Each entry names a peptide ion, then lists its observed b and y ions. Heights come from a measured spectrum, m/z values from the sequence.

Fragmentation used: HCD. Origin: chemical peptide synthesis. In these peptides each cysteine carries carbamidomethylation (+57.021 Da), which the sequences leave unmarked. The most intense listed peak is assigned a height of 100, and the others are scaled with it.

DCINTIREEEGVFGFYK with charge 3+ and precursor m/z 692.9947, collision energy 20
147.113 3 y1
276.065 58 b2
310.176 5 y2
389.149 15 b3
437.216 5 b7^2
473.737 1 y8^2
501.737 5 b8^2
503.192 2 b4
514.266 12 y4
566.259 14 b9^2
604.240 6 b5
630.780 20 b10^2
659.291 13 b11^2
661.334 23 y5
680.830 29 y11^2
708.825 14 b12^2
717.324 2 b6
737.372 19 y12^2
760.403 5 y6
782.359 7 b13^2
787.896 19 y13^2
817.424 28 y7
844.918 100 y14^2
901.460 91 y15^2
946.467 14 y8
1075.510 2 y9

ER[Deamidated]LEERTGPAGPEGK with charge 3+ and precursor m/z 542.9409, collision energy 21
204.134 14 y2
287.135 1 b2
328.174 82 y7^2
356.685 65 y8^2
407.209 40 y9^2
407.706 40 b6^2
430.230 11 y4
458.230 26 b7^2
486.741 24 b8^2
487.251 42 y5
529.262 96 b4
535.267 3 b9^2
558.288 14 y6
570.786 9 b10^2
599.297 3 b11^2
655.341 100 y7
712.362 64 y8
813.410 39 y9
814.405 30 b6
915.453 13 b7
972.474 15 b8

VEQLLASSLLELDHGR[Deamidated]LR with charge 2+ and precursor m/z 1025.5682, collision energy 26
175.119 19 y1
357.177 62 b3
470.261 73 b4
502.310 21 y4
583.345 50 b5
639.369 75 y5
654.382 61 b6
754.395 56 y6
847.483 17 y15^2
867.480 46 y7
911.513 48 y16^2
996.522 62 y8
1109.606 100 y9
1183.657 21 b11
1222.690 42 y10
1309.722 61 y11
1396.754 89 y12
1467.791 85 y13
1580.875 16 y14

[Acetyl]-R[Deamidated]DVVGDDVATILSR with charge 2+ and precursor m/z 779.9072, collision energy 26
175.119 3 y1
200.103 34 b1
262.151 5 y2
315.130 31 b2
375.235 18 y3
414.198 50 b3
488.319 4 y4
513.267 17 b4
573.312 5 y11^2
660.404 10 y6
759.472 4 y7
874.499 4 y8
899.411 6 b8
989.526 15 y9
1046.548 100 y10
1145.616 57 y11
1244.684 4 y12
1359.711 33 y13

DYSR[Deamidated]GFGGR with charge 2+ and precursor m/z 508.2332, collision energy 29
175.119 2 y1
232.140 3 y2
279.098 28 b2
289.162 17 y3
325.672 2 y6^2
366.130 8 b3
369.188 5 y7^2
436.230 13 y4
493.252 100 y5
650.337 11 y6
737.369 36 y7

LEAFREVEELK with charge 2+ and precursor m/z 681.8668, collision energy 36
147.113 53 y1
243.134 23 b2
260.197 41 y2
314.171 6 b3
373.695 1 b6^2
389.239 6 y3
423.229 2 b7^2
461.239 1 b4
487.751 3 b8^2
518.282 4 y4
552.272 2 b9^2
560.803 9 y9^2
617.341 8 b5
625.325 5 y10^2
746.393 12 y6
845.452 11 b7
902.494 2 y7
974.494 45 b8
1049.563 4 y8
1103.537 100 b9
1120.600 11 y9
1216.621 16 b10
1249.642 5 y10

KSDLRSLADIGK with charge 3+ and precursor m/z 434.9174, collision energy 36
147.113 44 y1
204.134 100 y2
216.134 1 b2
317.218 48 y3
331.161 6 b3
432.245 5 y4
436.253 3 b8^2
444.245 1 b4
486.795 28 y9^2
493.767 16 b9^2
503.282 5 y5
544.309 4 y10^2
578.820 2 b11^2
587.825 16 y11^2
703.398 4 y7
986.527 13 b9

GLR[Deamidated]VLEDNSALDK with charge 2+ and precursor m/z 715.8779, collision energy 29
147.113 2 y1
171.113 26 b2
262.140 9 y2
328.198 37 b3
375.224 6 y3
427.266 12 b4
446.261 5 y4
502.748 6 y9^2
533.293 5 y5
552.283 1 y10^2
630.825 6 y11^2
647.336 10 y6
762.363 26 y7
891.405 64 y8
1004.490 100 y9
1103.558 77 y10

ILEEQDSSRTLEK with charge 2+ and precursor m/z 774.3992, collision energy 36
147.113 35 y1
227.175 92 b2
276.155 21 y2
596.794 17 y10^2
717.857 19 y12^2
820.452 53 y7
935.479 84 y8
1063.538 85 y9
1192.580 73 y10
1321.623 100 y11

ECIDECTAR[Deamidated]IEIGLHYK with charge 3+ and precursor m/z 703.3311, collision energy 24
147.113 2 y1
290.081 23 b2
310.176 6 y2
403.165 3 b3
430.237 2 y7^2
447.235 7 y3
486.779 7 y8^2
565.322 4 y9^2
600.840 7 y10^2
617.341 19 y5
651.364 12 y11^2
730.425 11 y6
731.380 34 y12^2
795.901 27 y13^2
853.414 100 y14^2
859.467 19 y7
909.956 57 y15^2
972.551 16 y8

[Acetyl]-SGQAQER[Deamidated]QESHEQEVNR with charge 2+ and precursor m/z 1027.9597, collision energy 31
175.119 9 y1
289.162 14 y2
315.130 50 b3
386.167 54 b4
388.230 25 y3
514.226 11 b5
517.273 13 y4
628.287 22 y10^2
643.268 29 b6
645.331 33 y5
774.374 30 y6
835.380 7 y13^2
911.433 34 y7
963.438 9 y16^2
998.465 100 y8
1127.508 51 y9
1255.566 89 y10

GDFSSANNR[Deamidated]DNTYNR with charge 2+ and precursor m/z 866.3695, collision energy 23
175.119 26 y1
289.162 61 y2
320.124 23 b3
407.156 32 b4
452.225 51 y3
494.188 12 b5
553.273 44 y4
565.225 33 b6
584.260 6 y9^2
619.779 5 y10^2
663.295 22 y11^2
667.316 42 y5
679.268 19 b7
706.811 37 y12^2
780.345 42 y13^2
782.343 100 y6
793.311 16 b8
939.428 37 y7
950.396 11 b9
1053.471 54 y8
1065.423 12 b10
1167.514 80 y9
1179.466 9 b11
1238.551 48 y10
1280.514 8 b12
1325.583 31 y11
1412.615 6 y12
1443.577 6 b13
1557.620 5 b14